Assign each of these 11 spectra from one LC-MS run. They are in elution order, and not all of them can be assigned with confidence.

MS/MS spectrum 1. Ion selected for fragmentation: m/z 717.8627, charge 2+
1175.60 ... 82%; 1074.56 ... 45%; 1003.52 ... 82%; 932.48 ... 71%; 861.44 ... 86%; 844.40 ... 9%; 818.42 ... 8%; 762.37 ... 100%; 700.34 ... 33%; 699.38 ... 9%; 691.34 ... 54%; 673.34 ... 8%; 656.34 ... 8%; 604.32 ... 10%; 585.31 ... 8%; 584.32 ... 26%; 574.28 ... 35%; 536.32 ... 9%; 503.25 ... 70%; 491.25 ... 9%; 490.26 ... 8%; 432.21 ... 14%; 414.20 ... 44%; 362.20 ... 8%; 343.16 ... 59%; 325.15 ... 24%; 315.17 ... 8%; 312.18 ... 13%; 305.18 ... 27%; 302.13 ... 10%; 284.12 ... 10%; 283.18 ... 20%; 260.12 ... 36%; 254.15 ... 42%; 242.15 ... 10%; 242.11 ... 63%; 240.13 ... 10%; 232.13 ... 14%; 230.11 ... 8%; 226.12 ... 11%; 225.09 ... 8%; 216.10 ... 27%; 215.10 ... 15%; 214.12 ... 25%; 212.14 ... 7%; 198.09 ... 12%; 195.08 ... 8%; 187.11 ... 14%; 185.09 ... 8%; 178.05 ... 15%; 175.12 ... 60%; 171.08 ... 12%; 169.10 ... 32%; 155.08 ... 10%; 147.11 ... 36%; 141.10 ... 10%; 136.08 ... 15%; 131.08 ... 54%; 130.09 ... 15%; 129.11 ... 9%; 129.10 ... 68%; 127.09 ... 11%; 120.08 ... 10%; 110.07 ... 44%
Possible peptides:
- [Carbamidomethyl]-TTTAAAVASTGPSSR [likely, 65%]
- something else [unlikely, 35%]
Fragment matches:
mz,ion
175.12,y1
691.34,y7
762.37,y8
861.44,y9
1003.52,y11
1074.56,y12
1175.60,y13
260.12,b2
432.21,b4
503.25,b5
574.28,b6
673.34,b7
932.48,b10
242.11,b2-H2O
343.16,b3-H2O
414.20,b4-H2O
131.08,a1
232.13,a2
127.09,int. GP-CO
155.08,int. GP
185.09,int. PS
214.12,int. AAA
242.15,int. AAV
315.17,int. TAAA

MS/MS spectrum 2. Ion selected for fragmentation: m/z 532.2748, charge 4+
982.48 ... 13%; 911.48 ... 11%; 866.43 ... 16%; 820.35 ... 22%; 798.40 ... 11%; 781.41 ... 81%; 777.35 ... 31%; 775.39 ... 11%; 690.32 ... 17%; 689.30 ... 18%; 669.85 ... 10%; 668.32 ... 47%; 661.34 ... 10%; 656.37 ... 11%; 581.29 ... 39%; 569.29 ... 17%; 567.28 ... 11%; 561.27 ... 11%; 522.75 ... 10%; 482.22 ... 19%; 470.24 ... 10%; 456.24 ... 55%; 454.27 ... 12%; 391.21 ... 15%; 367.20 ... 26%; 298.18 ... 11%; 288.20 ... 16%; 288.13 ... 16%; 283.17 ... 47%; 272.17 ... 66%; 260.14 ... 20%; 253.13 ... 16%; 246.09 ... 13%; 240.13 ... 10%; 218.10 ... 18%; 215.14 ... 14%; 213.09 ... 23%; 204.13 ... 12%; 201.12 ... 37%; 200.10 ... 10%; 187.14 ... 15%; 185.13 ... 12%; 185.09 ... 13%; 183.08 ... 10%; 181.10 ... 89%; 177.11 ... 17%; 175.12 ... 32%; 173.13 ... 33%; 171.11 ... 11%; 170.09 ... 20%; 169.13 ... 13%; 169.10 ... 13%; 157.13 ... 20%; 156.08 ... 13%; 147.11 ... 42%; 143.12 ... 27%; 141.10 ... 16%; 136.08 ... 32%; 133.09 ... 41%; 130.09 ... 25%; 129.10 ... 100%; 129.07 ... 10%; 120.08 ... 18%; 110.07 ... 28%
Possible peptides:
- KLETNPDIKPSNVEPM[Carbamidomethyl]EK [unlikely, 20%]
- KLETNPDIKPSNVEPME[Carbamidomethyl]K [unlikely, 20%]
- something else [possible, 60%]
Fragment matches (best match):
mz,ion
147.11,y1
561.27,y4
690.32,y5
798.40,b7
911.48,b8
456.24,b8^2+
129.10,y1-H2O
130.09,y1-NH3
177.11,b3-H2O^2+
454.27,b4-H2O
569.29,b5-NH3

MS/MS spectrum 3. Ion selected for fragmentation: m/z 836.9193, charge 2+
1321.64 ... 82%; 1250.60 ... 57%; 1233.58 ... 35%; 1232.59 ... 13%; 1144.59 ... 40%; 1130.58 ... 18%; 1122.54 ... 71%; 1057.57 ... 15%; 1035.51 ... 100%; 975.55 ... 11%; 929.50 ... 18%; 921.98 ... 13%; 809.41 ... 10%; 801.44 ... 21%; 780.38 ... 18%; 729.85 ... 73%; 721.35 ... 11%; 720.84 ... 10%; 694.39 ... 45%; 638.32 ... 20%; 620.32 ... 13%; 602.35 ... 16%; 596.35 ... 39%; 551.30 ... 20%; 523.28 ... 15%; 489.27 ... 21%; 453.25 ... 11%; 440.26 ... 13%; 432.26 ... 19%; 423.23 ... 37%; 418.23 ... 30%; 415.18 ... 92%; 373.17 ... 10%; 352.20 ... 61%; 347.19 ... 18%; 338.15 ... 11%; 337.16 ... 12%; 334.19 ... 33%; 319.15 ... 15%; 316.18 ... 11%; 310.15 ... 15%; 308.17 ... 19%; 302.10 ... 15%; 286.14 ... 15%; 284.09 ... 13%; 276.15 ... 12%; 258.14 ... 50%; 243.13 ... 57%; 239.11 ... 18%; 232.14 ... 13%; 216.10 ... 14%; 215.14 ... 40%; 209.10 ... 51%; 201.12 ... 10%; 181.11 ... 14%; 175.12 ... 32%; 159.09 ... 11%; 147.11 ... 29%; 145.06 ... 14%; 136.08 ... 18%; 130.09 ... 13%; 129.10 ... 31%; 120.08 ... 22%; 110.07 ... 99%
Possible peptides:
- IED[Carbamidomethyl]LSQEAQLAAAEK [likely, 75%]
- [Carbamidomethyl]-IEDLSQEAQLAAAEK [unlikely, 10%]
Fragment matches (best match):
mz,ion
147.11,y1
276.15,y2
347.19,y3
418.23,y4
489.27,y5
602.35,y6
801.44,y8
780.38,y14^2+
243.13,b2
415.18,b3
129.10,y1-H2O
130.09,y1-NH3
258.14,y2-H2O
215.14,a2
373.17,int. D[Carbamidomethyl]LS

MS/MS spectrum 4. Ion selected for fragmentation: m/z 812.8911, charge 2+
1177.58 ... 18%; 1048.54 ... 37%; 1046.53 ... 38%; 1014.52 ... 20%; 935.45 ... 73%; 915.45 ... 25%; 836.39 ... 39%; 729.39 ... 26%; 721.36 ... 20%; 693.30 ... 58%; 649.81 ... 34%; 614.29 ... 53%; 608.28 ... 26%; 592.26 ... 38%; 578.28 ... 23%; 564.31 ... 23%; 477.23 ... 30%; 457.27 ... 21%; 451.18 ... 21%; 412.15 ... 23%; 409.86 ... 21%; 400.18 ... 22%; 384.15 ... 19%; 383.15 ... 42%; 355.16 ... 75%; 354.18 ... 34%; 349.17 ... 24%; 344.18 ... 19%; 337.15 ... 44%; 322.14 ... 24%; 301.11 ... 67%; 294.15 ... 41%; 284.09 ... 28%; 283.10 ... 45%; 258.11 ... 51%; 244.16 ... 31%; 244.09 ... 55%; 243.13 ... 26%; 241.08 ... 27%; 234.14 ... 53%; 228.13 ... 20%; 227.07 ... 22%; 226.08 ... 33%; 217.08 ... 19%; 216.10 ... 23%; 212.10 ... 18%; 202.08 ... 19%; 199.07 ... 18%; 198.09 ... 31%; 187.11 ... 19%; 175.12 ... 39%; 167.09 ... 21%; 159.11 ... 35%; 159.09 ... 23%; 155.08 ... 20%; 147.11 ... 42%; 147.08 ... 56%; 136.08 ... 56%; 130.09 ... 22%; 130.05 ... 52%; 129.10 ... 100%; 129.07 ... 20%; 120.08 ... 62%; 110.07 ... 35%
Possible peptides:
- QSFTM[Oxidation]VADTPENLR [unlikely, 35%]
- [Carbamidomethyl]-TYELQNQLAAC[Carbamidomethyl]TR [unlikely, 25%]
- something else [possible, 40%]
Fragment matches (best match):
mz,ion
175.12,y1
729.39,y6
915.45,y8
1014.52,y9
216.10,b2
198.09,b2-H2O
199.07,b2-NH3
120.08,Imm-F

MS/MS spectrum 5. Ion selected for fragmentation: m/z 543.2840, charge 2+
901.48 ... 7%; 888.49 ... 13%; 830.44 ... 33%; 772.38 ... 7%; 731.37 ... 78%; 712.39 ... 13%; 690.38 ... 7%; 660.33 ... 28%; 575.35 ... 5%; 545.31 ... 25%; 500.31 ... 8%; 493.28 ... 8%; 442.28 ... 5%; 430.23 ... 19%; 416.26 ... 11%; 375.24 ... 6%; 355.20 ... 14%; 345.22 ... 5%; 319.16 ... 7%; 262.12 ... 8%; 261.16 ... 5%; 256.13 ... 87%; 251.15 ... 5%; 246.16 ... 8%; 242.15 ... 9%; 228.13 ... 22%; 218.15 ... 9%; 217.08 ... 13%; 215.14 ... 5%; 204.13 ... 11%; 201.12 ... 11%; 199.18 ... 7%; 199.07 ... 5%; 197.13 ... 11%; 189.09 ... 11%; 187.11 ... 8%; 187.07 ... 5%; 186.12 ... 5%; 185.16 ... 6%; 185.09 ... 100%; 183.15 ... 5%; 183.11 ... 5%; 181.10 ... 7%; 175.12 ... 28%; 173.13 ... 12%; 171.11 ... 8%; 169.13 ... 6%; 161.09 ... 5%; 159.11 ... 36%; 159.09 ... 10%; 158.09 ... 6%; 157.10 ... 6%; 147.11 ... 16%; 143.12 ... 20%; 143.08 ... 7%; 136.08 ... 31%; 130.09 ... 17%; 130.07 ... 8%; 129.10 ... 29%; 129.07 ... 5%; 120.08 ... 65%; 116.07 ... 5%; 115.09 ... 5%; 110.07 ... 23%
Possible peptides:
- [Acetyl]-AAGIAVNENGK [probable, 85%]
- something else [unlikely, 15%]
Error: +2.0 ppm
Bond coverage: 5 of 10
Stretches of unproven order: A1-A2, G3-I4, V6-N9
Fragment matches:
mz,ion
147.11,y1
204.13,y2
660.33,y6
731.37,y7
901.48,y9
185.09,b2
355.20,b4
129.10,y1-H2O
130.09,y1-NH3
186.12,y2-H2O
187.11,y2-NH3
157.10,a2
242.15,int. AGI

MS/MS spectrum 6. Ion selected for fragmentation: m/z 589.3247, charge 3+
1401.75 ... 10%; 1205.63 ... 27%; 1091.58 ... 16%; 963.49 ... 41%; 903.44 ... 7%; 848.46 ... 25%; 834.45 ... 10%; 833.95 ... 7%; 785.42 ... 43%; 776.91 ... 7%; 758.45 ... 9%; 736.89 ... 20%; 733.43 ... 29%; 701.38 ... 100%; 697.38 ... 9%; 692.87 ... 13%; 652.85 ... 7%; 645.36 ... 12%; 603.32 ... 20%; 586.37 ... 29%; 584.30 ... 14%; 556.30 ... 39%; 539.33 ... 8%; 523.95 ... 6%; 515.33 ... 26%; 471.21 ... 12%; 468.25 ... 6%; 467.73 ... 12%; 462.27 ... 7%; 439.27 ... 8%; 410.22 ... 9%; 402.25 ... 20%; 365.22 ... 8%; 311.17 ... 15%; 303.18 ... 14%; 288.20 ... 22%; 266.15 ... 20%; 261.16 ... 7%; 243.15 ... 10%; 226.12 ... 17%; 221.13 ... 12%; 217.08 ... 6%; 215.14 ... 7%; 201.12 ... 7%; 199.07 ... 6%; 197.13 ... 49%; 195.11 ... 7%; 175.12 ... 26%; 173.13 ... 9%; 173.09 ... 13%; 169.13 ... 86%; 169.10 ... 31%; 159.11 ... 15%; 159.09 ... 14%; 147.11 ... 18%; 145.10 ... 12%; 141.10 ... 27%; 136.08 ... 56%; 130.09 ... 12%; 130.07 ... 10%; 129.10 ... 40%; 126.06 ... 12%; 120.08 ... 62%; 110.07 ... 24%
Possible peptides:
- VPPAPVNKDDFALVQR [confident, 99%]
Error: +0.0 ppm
Bond coverage: 15 of 15
Stretches of unproven order: none
Fragment matches:
mz,ion
175.12,y1
303.18,y2
402.25,y3
515.33,y4
586.37,y5
733.43,y6
848.46,y7
963.49,y8
1091.58,y9
1205.63,y10
603.32,y10^2+
652.85,y11^2+
1401.75,y12
701.38,y12^2+
736.89,y13^2+
785.42,y14^2+
523.95,y14^3+
833.95,y15^2+
556.30,y15^3+
197.13,b2
365.22,b4
462.27,b5
692.87,y12-NH3^2+
776.91,y14-NH3^2+
169.13,a2
141.10,int. PA-CO
169.10,int. PA
195.11,int. PP
243.15,int. NK
266.15,int. PPA
311.17,int. PVN
439.27,int. PVNK
120.08,Imm-F
834.45,y15^2+ isotope

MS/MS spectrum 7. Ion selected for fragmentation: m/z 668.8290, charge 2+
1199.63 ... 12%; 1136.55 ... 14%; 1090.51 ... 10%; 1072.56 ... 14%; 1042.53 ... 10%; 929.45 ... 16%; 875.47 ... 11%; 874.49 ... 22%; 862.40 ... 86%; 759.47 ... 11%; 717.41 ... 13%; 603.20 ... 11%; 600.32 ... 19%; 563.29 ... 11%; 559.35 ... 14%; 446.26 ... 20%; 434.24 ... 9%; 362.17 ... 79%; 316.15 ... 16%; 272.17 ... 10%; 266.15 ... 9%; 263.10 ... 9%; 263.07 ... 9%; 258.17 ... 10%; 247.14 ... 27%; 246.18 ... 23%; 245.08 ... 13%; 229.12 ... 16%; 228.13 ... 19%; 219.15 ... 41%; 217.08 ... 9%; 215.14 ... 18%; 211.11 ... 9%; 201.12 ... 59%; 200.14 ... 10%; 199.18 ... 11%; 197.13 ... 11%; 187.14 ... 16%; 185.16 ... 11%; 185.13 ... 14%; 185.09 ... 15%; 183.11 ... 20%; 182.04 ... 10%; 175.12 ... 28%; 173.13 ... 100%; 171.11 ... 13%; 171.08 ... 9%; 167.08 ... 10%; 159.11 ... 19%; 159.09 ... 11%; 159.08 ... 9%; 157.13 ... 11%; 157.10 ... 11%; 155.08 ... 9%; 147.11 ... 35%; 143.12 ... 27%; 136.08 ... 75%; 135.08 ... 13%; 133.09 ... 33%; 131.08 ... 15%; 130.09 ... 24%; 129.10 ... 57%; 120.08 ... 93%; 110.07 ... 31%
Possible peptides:
- VFDIPSDEC[Propionamide]IK [likely, 75%]
- something else [unlikely, 25%]
Fragment matches:
mz,ion
147.11,y1
434.24,y3
563.29,y4
862.40,y7
1090.51,y9
247.14,b2
362.17,b3
129.10,y1-H2O
130.09,y1-NH3
219.15,a2
603.20,int. PSDEC[Propionamide]
120.08,Imm-F

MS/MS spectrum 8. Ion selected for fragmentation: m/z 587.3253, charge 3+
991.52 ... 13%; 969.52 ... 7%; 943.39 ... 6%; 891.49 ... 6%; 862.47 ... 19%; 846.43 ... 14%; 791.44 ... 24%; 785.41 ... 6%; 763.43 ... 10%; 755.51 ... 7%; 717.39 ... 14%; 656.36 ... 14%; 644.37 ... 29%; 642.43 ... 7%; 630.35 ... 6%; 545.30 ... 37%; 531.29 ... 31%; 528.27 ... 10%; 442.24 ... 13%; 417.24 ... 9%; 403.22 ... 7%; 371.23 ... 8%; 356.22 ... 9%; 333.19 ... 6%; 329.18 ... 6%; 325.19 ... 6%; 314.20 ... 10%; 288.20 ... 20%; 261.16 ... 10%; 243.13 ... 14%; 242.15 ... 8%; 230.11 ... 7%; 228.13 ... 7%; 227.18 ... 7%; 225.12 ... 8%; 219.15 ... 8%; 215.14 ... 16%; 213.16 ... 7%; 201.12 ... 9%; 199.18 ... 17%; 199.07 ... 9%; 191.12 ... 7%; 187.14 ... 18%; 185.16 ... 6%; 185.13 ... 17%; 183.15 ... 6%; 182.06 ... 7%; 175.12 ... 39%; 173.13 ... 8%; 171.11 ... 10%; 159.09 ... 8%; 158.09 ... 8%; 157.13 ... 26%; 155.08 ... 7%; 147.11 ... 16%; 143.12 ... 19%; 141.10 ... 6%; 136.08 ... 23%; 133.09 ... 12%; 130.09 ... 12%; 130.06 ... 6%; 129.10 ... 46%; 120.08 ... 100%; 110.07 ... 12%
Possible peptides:
- [Carbamidomethyl]-VKEEIIEAFVQELR [possible, 60%]
- VK[Carbamidomethyl]EEIIEAFVQELR [unlikely, 5%]
- something else [unlikely, 35%]
Fragment matches (best match):
mz,ion
175.12,y1
288.20,y2
417.24,y3
545.30,y4
644.37,y5
791.44,y6
862.47,y7
991.52,y8
656.36,b5
969.52,b8
158.09,y1-NH3
129.10,a1
199.18,int. II-CO
215.14,int. EI-CO
225.12,int. EI-H2O
227.18,int. II
228.13,int. VQ
243.13,int. EI
356.22,int. EII
120.08,Imm-F

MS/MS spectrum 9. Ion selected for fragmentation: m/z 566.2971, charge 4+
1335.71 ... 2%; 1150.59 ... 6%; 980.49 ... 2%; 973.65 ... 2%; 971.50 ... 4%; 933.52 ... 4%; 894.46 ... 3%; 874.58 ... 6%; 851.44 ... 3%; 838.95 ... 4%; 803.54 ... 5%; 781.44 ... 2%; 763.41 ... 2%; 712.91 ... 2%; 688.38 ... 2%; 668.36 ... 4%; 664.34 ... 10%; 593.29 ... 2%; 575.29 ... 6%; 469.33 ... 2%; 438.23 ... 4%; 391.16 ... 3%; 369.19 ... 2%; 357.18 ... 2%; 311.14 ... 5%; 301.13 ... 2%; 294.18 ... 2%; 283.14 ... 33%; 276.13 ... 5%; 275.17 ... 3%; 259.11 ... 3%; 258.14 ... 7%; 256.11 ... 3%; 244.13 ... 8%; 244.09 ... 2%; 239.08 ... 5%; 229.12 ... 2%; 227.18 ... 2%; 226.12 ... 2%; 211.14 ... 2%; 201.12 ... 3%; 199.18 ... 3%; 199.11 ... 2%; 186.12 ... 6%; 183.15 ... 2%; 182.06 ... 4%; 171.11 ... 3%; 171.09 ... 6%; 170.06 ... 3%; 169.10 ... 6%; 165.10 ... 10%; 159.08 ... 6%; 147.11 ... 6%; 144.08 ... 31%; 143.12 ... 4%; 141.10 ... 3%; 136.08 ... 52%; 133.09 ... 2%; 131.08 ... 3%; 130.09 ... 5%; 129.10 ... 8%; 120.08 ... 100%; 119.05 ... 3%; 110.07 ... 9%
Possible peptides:
- FYFQDLIK[Carbamidomethyl]GIEYLHYQK [likely, 75%]
- something else [unlikely, 25%]
Fragment matches:
mz,ion
147.11,y1
275.17,y2
438.23,y3
575.29,y4
688.38,y5
851.44,y6
980.49,y7
1150.59,y9
1335.71,y10
668.36,y10^2+
781.44,y12^2+
838.95,y13^2+
311.14,b2
129.10,y1-H2O
130.09,y1-NH3
258.14,y2-NH3
894.46,y14-NH3^2+
283.14,a2
143.12,int. GI-CO
171.11,int. GI
199.18,int. LI-CO
201.12,int. DL-CO
227.18,int. LI
229.12,int. DL
244.09,int. QD
276.13,int. FQ
301.13,int. HY
357.18,int. QDL
391.16,int. FQD
110.07,Imm-H
120.08,Imm-F
136.08,Imm-Y

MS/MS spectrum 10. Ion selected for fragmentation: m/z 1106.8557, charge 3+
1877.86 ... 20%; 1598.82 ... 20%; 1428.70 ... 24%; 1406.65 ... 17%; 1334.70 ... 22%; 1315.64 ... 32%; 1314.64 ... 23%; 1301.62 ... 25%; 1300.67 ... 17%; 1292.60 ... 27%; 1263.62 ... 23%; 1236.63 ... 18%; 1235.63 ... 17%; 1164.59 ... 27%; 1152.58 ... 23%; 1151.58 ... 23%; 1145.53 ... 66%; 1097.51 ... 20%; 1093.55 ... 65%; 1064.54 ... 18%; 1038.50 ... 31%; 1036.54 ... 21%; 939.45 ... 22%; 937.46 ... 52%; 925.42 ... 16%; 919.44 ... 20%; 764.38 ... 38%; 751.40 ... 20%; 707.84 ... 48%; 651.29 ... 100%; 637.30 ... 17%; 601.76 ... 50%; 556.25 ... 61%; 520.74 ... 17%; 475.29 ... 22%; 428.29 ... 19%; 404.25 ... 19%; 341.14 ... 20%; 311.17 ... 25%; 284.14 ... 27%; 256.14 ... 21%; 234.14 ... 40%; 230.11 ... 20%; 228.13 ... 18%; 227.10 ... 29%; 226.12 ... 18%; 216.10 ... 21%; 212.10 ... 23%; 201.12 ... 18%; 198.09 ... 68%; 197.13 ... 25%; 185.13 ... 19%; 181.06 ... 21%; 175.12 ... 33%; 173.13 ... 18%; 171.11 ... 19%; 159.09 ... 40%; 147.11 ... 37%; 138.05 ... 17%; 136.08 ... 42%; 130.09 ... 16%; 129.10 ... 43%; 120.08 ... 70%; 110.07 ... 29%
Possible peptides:
- SVTQATQTSPGVPWPSQSANFPEFSFDFTR picked at isotope +2 [unlikely, 30%]
- SVTQATQTSPGVPWPSQ[Deamidated]SANFPEFSFDFTR picked at isotope +1 [unlikely, 20%]
- something else [possible, 50%]
Fragment matches (best match):
mz,ion
175.12,y1
919.44,y7
1145.53,y9
1292.60,y10
1406.65,y11
1236.63,b13-H2O
120.08,Imm-F
159.09,Imm-W

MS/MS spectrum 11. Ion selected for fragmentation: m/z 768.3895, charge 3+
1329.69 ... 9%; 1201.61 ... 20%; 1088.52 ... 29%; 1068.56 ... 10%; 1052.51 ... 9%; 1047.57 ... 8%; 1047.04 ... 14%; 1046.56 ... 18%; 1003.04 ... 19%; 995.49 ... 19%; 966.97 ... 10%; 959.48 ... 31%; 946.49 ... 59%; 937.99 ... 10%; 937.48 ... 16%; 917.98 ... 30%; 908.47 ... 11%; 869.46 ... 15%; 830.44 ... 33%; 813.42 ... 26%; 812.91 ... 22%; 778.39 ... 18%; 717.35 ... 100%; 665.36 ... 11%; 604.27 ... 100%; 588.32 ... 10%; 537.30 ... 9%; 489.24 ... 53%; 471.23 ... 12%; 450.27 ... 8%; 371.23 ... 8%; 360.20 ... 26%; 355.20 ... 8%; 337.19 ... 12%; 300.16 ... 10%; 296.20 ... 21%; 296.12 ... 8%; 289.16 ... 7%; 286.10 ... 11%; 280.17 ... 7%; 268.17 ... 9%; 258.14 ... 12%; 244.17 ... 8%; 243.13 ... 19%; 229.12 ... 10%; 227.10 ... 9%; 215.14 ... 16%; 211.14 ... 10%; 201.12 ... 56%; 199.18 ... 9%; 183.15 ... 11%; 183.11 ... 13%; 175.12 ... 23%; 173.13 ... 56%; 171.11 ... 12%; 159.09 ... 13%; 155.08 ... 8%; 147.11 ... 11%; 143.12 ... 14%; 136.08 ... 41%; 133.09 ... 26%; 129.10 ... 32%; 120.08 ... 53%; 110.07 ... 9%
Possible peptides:
- LSLGPLS[Phospho]PEKLEEILDEANR [confident, 99%]
Error: +0.4 ppm
Bond coverage: 15 of 19
Stretches of unproven order: L1-S2, P5-S7, P8-E9
Fragment matches:
mz,ion
175.12,y1
289.16,y2
360.20,y3
489.24,y4
604.27,y5
717.35,y6
830.44,y7
959.48,y8
1088.52,y9
1201.61,y10
1329.69,y11
665.36,y11^2+
778.39,y13^2+
966.97,y16^2+
995.49,y17^2+
201.12,b2
371.23,b4
471.23,y4-H2O
813.42,y7-NH3
812.91,y14-H3PO4^2+
869.46,y15-H3PO4^2+
917.98,y16-H3PO4^2+
946.49,y17-H3PO4^2+
1003.04,y18-H3PO4^2+
1046.56,y19-H3PO4^2+
183.11,b2-H2O
296.20,b3-H2O
450.27,b5-H2O
173.13,a2
143.12,int. LG-CO
155.08,int. GP
171.11,int. LG
183.15,int. PL-CO
211.14,int. PL
215.14,int. LE-CO
227.10,int. PE
229.12,int. LD
243.13,int. LE
258.14,int. EK
268.17,int. LGP
337.19,int. PEK-H2O
355.20,int. PEK

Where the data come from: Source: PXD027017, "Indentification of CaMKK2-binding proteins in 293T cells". Organism: Homo sapiens. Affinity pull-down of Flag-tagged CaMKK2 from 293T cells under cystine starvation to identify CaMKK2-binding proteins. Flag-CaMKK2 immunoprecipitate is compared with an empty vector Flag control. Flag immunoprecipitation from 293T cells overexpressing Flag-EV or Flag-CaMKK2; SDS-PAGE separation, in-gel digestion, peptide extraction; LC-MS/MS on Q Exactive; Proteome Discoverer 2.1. Experimental condition: strain: HEK293T; material: cells; genotype: overexpression of Flag-CaMKK2; treatment: pull-down with bait Flag-CaMKK2; extract: anti-Flag immunoprecipitate. Digest: trypsin. Instrument and fragmentation method: Q Exactive, HCD.